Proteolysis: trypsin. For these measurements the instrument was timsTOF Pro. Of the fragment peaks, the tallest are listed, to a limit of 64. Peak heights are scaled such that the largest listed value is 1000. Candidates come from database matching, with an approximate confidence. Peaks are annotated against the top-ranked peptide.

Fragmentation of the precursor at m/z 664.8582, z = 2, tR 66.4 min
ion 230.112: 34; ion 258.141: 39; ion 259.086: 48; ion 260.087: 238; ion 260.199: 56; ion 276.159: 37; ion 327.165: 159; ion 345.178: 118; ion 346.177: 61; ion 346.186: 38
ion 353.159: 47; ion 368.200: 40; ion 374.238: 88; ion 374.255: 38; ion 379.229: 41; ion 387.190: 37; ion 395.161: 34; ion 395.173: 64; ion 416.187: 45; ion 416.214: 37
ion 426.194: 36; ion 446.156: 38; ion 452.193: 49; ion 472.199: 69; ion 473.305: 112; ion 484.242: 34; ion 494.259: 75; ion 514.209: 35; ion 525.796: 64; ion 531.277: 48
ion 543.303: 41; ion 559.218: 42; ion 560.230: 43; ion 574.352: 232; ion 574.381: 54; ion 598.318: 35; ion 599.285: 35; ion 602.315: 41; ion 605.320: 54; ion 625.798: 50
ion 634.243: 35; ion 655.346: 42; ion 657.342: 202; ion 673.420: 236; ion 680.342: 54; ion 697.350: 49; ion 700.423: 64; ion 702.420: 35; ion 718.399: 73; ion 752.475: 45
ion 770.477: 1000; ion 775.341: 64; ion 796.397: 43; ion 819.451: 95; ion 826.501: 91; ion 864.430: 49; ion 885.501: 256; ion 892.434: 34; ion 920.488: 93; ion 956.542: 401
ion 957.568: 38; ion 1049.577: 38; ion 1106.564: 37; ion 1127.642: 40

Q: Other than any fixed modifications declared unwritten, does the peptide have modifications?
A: No, nothing to report.

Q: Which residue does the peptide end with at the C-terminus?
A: K, lysine.

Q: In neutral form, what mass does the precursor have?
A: 1327.702 Da, calculated as (m/z − 1.00728) × 2.

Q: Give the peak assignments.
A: 260.199 (y2) | 374.238 (y3) | 473.305 (y4) | 574.352 (y5) | 673.420 (y6) | 770.477 (y7) | 885.501 (y8) | 956.542 (y9) | 260.087 (b3) | 752.475 (y7-H2O) | 426.194 (b5-H2O)

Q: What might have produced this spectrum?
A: SDGIADPVTVNLK
Conf.: secure, 99%

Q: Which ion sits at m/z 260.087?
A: Peak at m/z 260.087, assigned b3: the first 3 residues (SDG), charge 1+.

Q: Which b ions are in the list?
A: b3.

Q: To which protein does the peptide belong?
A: Mechanosensitive ion channel protein Msy1 (msy1, O74839), residues 713 to 725.